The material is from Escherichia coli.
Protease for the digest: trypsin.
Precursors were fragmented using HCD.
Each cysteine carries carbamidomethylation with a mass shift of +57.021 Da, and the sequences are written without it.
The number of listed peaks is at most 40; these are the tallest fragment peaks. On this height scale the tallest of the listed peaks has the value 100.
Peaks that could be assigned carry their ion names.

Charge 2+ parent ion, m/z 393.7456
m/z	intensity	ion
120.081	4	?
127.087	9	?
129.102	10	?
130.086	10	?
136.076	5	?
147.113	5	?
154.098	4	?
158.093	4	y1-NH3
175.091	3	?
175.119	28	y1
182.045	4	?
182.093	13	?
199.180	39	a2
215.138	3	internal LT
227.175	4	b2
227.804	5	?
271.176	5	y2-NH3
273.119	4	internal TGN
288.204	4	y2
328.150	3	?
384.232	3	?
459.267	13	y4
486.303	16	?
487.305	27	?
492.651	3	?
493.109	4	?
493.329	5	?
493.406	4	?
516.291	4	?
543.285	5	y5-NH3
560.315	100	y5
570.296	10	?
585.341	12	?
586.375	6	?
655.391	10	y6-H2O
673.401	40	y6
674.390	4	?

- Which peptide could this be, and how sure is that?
  ILTGNIR - firm

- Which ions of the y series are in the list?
  y1, y2, y4, y5 and y6.